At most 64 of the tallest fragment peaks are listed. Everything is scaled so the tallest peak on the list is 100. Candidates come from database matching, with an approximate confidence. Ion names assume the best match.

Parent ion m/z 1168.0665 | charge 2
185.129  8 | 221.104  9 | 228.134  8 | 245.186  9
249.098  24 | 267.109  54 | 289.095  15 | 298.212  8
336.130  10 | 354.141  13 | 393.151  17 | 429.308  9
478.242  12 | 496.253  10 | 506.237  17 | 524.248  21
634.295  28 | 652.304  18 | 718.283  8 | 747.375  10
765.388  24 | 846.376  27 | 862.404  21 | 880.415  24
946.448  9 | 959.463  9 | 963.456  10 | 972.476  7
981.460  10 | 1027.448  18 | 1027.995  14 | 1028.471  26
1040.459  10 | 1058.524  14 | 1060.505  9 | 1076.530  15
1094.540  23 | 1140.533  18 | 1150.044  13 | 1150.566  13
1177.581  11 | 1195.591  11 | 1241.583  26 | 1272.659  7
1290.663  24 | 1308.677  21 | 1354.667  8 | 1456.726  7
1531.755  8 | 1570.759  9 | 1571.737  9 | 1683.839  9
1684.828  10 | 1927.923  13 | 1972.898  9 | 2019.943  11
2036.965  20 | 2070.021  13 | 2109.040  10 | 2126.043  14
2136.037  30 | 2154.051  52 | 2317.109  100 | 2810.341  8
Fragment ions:
ion	m/z
y(8)	1027.448
y(9)	1140.533
y(10)	1241.583
y(11)	1354.667
y(14)	1683.839
b(2)	267.109
b(3)	354.141
b(5)	524.248
b(6)	652.304
b(7)	765.388
b(8)	880.415
b(9)	981.460
b(10)	1094.540
b(11)	1195.591
b(12)	1308.677
b(18)^2	1027.995
b(19)	2154.051
b(2)-H2O	249.098
b(3)-H2O	336.130
b(4)-H2O	393.151
b(5)-H2O	506.237
b(6)-H2O	634.295
b(7)-H2O	747.375
b(8)-H2O	862.404
b(9)-H2O	963.456
b(10)-H2O	1076.530
b(11)-H2O	1177.581
b(12)-H2O	1290.663
b(18)-H2O	2036.965
b(19)-H2O	2136.037
a(5)	496.253
a(19)	2126.043
internal QV	228.134
internal C[+57.0215]Q	289.095
y(14) isotope	1684.828
Peptide: EHSGLQLDTLTLKDTNC[+57.0215]QVY
Reliability: 0.99
PTMs: carbamidomethylation on C17
Molecular formula: C99H159N27O36S
Calculated monoisotopic mass: 2334.1162 Da
Precursor error: +1.0 ppm
Matched intensity: 62%
Protein: ZP domain-containing protein (NEMVEDRAFT_v1g204835, A7S0C8)
Taxon: Nematostella vectensis

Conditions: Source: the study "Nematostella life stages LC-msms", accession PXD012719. The sample was sourced from Nematostella vectensis. The digest was prepared with trypsin. Tandem mass spectra were obtained on Q Exactive. Peaks come from MaxQuant's processed lists, in which most multiply charged fragments are given as 1+.